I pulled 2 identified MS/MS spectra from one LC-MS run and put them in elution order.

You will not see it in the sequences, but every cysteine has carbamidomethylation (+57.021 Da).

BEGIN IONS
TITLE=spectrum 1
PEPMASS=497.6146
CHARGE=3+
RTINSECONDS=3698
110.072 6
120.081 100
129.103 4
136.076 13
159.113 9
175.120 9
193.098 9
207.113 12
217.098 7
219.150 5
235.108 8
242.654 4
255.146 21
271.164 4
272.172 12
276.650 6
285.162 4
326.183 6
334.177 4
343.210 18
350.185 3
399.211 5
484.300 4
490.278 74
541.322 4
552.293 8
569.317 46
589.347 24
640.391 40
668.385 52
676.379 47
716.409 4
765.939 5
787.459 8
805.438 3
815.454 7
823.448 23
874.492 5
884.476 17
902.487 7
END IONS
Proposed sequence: GRANLGVFSVFAPR
Confidence: 0.99
Protein match: Structural maintenance of chromosomes flexible hinge domain-containing protein 1 (SMCHD1, A6NHR9) | Species: Homo sapiens | Residues the ladder does not order: G1-N4, L5-G6
Ion assignments:
F immonium 120.08
y1 175.12
int. FS-CO 207.11
int. FS-H2O 217.10
int. FS 235.11
y2-NH3 255.15
y2 272.17
b6-NH3^2 276.65
y3-NH3 326.18
int. VFS 334.18
y3 343.21
b4 399.21
y4 490.28
a6 541.32
b6-NH3 552.29
b6 569.32
y5 589.35
a7 640.39
b7 668.39
y6 676.38
a8 787.46
y7-H2O 805.44
b8 815.45
y7 823.45
a9 874.49
b9-H2O 884.48
b9 902.49

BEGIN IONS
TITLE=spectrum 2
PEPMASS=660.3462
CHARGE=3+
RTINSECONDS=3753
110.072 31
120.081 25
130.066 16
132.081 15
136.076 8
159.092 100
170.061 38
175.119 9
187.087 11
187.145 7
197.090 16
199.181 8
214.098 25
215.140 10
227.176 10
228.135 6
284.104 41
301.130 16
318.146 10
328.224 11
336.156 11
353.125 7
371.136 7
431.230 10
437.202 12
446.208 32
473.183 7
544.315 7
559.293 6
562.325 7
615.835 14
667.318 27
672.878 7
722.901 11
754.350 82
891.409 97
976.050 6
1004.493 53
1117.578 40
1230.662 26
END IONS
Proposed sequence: WNSFTILLIHSGGYSQR
Confidence: 0.99
Protein match: Fucose-1-phosphate guanylyltransferase (FPGT, O14772) | Species: Homo sapiens | Residues the ladder does not order: W1-N2, S3-F4, T5-I6, G12-Q16
Ion assignments:
H immonium 110.07
F immonium 120.08
Y immonium 136.08
W immonium 159.09
y1 175.12
int. TI-CO 187.15
int. IL-CO 199.18
int. TI 215.14
int. IL 227.18
b2-NH3 284.10
b2 301.13
int. SFT-H2O 318.15
int. TIL 328.22
int. SFT 336.16
b3-NH3 371.14
y8-H2O^2 437.20
y8^2 446.21
y10^2 559.29
y11^2 615.84
y6 667.32
y13^2 722.90
y7 754.35
y8 891.41
y9 1004.49
y10 1117.58
y11 1230.66

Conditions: Origin (species): Homo sapiens. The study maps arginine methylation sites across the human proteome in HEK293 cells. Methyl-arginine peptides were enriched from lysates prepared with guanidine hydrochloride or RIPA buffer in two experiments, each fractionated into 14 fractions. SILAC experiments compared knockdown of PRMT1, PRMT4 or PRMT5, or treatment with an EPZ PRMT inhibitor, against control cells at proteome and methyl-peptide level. Recorded for this sample: strain: HEK293; material: cells; fraction: 14. Protease used: trypsin. Fragmentation | HCD.